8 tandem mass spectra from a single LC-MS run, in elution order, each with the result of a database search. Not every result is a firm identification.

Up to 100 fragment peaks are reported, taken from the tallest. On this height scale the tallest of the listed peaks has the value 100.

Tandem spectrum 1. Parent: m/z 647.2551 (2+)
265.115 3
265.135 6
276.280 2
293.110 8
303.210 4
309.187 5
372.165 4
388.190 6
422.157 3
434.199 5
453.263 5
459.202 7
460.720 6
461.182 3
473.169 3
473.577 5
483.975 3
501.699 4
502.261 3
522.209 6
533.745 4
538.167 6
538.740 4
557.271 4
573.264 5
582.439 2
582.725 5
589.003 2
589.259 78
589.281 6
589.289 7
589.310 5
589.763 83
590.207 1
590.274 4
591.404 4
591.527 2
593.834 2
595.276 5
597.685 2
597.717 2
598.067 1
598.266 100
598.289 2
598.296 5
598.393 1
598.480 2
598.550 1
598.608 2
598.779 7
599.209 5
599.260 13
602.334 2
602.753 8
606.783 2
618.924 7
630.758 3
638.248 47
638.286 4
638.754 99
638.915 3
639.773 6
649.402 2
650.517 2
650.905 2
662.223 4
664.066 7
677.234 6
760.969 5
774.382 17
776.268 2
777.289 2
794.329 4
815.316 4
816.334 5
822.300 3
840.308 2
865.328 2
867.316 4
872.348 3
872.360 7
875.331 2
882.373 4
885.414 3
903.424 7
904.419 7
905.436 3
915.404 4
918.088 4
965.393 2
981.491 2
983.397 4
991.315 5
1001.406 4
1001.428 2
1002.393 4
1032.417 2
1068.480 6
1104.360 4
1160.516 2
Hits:
1. EYEGSEDT[Phospho]RK (0.80)
2. EYEGS[Phospho]EDTRK (0.20)
The fragments leave the site open.
Protein's organism: Homo sapiens
Precursor neutral mass: 1292.496 Da
Assignments for the leading candidate:
mz,ion
265.115,a2
293.110,b2
303.210,y2
422.157,b3
533.745,y9-H3PO4++
582.725,y9++
598.266,parent-H3PO4++
599.260,y4
638.248,parent-H2O++
677.234,b6-H2O
774.382,y7-H3PO4
815.316,y6
872.348,y7
903.424,y8-H3PO4
983.397,y8-H2O
1001.406,y8

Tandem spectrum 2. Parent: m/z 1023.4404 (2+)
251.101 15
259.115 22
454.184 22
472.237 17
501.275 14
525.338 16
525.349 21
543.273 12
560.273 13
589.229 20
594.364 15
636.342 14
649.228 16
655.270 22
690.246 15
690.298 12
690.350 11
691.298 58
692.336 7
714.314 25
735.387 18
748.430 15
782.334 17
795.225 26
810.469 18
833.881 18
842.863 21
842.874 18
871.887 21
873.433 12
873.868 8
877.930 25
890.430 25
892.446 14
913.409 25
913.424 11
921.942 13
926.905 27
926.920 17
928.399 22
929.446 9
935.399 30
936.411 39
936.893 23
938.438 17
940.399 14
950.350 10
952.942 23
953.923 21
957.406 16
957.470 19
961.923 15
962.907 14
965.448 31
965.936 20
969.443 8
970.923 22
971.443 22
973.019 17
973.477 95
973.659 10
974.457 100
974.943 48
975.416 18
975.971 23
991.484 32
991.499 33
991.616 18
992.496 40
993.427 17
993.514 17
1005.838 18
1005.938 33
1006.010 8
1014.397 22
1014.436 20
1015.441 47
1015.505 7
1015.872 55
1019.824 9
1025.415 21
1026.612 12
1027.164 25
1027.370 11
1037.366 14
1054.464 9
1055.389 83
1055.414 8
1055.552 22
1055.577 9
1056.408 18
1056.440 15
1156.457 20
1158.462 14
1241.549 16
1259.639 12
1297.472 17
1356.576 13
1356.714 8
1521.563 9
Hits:
1. KPVTVS[Phospho]PTTPTS[Phospho]PTEGEAS (0.85)
Elemental formula: C80H134N20O38P2
Protein's organism: Homo sapiens
Precursor neutral mass: 2044.866 Da
Assignments:
mz,ion
525.338,b5
594.364,b6-H3PO4
690.298,y7
692.336,b6
890.430,b8
921.942,b18-H3PO4++
926.905,b17-NH3++
935.399,b17++
957.406,y10-H3PO4
961.923,b18-H2O++
970.923,b18++
973.477,b9-H2O
974.457,parent-H3PO4++
991.484,b9
1014.436,parent-H2O++
1037.366,y10-H2O
1055.389,y10
1156.457,y11
1356.576,b12
1521.563,y14

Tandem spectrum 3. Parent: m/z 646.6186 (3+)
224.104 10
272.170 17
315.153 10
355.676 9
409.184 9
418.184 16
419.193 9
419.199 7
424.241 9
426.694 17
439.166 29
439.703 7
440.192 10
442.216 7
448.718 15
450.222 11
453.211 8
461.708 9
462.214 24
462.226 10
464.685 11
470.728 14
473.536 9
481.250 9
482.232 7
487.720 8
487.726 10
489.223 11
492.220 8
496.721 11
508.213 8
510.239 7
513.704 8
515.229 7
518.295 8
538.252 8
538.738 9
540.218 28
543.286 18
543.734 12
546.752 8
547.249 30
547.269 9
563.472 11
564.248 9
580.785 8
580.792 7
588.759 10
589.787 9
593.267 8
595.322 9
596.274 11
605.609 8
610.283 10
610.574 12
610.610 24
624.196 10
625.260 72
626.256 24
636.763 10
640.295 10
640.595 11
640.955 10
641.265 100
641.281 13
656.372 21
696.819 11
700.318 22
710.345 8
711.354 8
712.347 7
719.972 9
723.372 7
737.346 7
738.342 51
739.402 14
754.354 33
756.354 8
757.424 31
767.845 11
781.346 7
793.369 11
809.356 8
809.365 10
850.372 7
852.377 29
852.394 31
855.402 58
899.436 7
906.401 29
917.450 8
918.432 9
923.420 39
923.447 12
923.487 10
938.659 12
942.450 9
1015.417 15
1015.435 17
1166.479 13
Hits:
1. AAHTEDINAC[Carbamidomethyl]TLTTS[Phospho]PR (0.95)
Elemental formula: C75H125N24O32PS
Protein's organism: Homo sapiens
Precursor neutral mass: 1936.834 Da
Assignments:
mz,ion
272.170,y2
418.184,b8-NH3++
419.199,y7-H2O++
426.694,b8++
439.166,y3
453.211,b9-H2O++
462.214,b9++
482.232,a5
492.220,b5-H2O
508.213,y8++
510.239,b5
540.218,y4
543.286,y5-H3PO4
543.734,y9++
625.260,b6
640.295,b12-H2O++
640.955,parent-NH3+++
641.265,y5
656.372,y6-H3PO4
710.345,a7
738.342,b7
754.354,y6
757.424,y7-H3PO4
852.377,b8
855.402,y7
906.401,b9-NH3
917.450,y8-H3PO4
923.420,b9
1015.435,y8
1166.479,b11-H2O

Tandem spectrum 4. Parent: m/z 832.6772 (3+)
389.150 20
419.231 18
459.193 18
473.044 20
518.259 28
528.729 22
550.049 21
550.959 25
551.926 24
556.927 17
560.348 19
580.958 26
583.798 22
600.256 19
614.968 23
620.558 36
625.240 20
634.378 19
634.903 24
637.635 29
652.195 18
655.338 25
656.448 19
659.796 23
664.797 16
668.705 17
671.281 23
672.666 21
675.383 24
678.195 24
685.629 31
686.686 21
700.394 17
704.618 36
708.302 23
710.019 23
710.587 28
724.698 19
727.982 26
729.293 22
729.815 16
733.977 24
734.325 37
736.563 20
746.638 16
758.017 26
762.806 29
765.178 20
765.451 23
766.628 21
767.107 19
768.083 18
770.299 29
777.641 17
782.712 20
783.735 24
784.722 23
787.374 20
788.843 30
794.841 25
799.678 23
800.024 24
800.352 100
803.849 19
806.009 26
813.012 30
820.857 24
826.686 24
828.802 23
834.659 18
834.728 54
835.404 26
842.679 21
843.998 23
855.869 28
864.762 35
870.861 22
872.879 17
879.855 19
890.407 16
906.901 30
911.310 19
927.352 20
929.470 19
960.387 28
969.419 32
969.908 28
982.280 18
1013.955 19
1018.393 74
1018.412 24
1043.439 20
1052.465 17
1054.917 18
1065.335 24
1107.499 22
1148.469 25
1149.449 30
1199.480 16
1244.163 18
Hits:
1. VVDFGS[Phospho]ATY[Phospho]DDEHHSTLVSTR (0.55)
2. VVDFGSATY[Phospho]DDEHHS[Phospho]TLVSTR (0.10)
3. VVDFGSAT[Phospho]Y[Phospho]DDEHHSTLVSTR (0.05)
The fragments leave the site open.
Precursor neutral mass: 2495.010 Da
Assignments for the leading candidate:
mz,ion
518.259,b5
583.798,y10++
766.628,y19+++
800.024,parent-H3PO4+++
870.861,y14++
969.419,y17-H3PO4++
1018.393,y17++
1018.412,b18-H3PO4++
1149.449,y19++

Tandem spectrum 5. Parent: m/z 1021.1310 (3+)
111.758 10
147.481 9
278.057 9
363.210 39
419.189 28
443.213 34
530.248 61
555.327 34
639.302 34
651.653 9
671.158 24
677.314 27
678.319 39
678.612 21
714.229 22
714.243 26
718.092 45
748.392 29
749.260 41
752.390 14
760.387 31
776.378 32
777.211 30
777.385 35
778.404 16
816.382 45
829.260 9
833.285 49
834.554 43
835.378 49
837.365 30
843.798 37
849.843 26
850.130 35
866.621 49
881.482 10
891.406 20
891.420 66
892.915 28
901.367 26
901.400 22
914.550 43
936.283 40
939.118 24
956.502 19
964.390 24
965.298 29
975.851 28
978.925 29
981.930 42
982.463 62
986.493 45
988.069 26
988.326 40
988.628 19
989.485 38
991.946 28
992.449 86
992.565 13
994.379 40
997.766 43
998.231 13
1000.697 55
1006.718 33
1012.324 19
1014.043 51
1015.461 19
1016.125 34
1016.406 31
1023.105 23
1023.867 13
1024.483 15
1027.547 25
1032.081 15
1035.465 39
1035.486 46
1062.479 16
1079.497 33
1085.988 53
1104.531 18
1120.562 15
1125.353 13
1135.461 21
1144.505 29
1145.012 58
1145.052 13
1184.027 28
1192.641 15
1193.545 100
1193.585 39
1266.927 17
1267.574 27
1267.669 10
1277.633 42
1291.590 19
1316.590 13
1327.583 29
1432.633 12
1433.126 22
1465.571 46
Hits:
1. VVDESFVDTSPTGPSSADATTS[Phospho]SEELPKK (0.20)
2. VVDESFVDTSPTGPSSADATTSS[Phospho]EELPKK (0.20)
3. VVDESFVDTSPTGPSSADAT[Phospho]TSSEELPKK (0.20)
4. VVDESFVDTSPTGPSSADATT[Phospho]SSEELPKK (0.15)
The fragments leave the site open.
Precursor neutral mass: 3060.371 Da
Assignments for the leading candidate:
mz,ion
363.210,y6-H2O++
443.213,b4
530.248,b5
677.314,b6
776.378,b7
891.406,b8
892.915,y17++
986.493,y20-H3PO4++
991.946,y19++
992.449,b9
1015.461,parent-NH3+++
1035.465,y20++
1079.497,b10
1085.988,y21++
1184.027,y23-H2O++
1316.590,b13-H2O

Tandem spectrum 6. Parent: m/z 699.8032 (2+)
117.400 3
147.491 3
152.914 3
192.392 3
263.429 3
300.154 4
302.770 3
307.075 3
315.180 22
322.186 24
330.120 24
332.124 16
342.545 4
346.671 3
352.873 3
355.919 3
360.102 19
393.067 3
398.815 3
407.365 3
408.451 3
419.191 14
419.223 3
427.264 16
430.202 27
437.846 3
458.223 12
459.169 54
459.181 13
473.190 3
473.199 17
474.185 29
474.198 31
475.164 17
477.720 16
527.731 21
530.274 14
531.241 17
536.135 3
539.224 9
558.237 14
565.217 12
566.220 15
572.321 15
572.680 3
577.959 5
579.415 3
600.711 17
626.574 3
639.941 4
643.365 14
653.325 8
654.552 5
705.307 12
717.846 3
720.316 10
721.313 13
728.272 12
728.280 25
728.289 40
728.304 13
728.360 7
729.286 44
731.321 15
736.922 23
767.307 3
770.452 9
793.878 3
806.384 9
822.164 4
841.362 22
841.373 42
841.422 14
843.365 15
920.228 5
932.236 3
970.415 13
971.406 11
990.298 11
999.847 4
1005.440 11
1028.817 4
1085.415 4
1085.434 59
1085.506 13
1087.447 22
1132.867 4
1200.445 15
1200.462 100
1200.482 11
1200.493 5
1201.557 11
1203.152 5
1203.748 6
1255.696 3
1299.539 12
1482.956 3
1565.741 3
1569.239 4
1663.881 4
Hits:
1. VVDDEIYY[Phospho]FR (0.98)
Elemental formula: C62H88N13O22P
Protein's organism: Homo sapiens
Precursor neutral mass: 1397.592 Da
Assignments:
mz,ion
322.186,y2
360.102,internal DDE
459.169,internal VDDE
473.190,internal DDEI
558.237,b5
565.217,y3
653.325,b6-H2O
728.280,y4
841.362,y5
970.415,y6
1085.434,y7
1200.462,y8
1299.539,y9

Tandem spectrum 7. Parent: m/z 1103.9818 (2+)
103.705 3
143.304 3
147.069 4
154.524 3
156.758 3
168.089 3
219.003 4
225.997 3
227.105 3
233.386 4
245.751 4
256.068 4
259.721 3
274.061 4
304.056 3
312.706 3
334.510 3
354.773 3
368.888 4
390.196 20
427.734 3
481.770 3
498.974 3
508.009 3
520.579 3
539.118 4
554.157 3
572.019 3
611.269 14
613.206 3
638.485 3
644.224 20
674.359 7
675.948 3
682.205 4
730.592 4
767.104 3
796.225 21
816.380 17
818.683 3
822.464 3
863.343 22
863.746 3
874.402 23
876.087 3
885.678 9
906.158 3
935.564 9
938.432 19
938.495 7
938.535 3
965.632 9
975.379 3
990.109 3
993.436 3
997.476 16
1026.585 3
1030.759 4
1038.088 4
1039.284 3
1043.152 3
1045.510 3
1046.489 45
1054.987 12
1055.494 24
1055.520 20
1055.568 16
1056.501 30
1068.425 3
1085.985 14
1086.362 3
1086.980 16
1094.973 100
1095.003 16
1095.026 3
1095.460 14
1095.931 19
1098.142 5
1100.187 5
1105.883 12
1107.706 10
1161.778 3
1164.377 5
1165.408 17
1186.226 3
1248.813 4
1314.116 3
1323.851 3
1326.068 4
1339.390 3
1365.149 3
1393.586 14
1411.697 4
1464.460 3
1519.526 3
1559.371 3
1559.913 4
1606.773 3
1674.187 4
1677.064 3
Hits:
1. ESDQTLAALLS[Phospho]PKESS[Phospho]GGEK (0.45)
2. ESDQTLAALLS[Phospho]PKES[Phospho]SGGEK (0.20)
3. ESDQT[Phospho]LAALLSPKESS[Phospho]GGEK (0.10)
4. ESDQTLAALLSPKES[Phospho]S[Phospho]GGEK (0.05)
The fragments leave the site open.
Precursor neutral mass: 2205.949 Da
Assignments for the leading candidate:
mz,ion
390.196,y4
644.224,y6
816.380,b8
874.402,y16++
938.432,y17++
1054.987,parent-H3PO4++
1055.494,parent-H3PO4++ M+1
1094.973,parent-H2O++
1095.460,parent-NH3++
1165.408,y10

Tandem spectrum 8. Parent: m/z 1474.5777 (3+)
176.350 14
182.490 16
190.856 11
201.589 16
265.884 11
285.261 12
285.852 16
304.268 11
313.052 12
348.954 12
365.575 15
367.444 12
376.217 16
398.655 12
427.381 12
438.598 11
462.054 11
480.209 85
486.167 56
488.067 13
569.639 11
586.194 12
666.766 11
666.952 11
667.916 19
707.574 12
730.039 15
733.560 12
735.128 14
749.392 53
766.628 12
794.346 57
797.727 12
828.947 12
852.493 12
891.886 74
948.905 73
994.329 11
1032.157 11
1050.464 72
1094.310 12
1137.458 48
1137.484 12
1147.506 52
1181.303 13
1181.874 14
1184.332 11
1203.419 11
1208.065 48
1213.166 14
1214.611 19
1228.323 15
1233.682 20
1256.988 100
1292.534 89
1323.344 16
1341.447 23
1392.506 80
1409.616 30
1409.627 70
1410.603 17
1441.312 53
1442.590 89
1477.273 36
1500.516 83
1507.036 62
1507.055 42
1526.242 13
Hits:
1. TQSY[Phospho]PTDWSDDESNNPFSSTDANGDSNPFDDDATSGTEVR (0.30)
2. TQSYPTDWS[Phospho]DDESNNPFSSTDANGDSNPFDDDATSGTEVR (0.10)
The fragments leave the site open.
Precursor neutral mass: 4420.711 Da
Assignments for the leading candidate:
mz,ion
749.392,y7
891.886,y17++
948.905,y18++
1050.464,y10
1147.506,y11-H2O
1292.534,y25-H2O++
1409.616,y13

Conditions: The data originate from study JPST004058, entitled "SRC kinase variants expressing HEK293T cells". Sample origin: Homo sapiens. Conditions of this sample: strain: HEK293T; material: cell lysate; extract: TiO2 phosphopeptide enrichment. Protein digestion was performed with trypsin.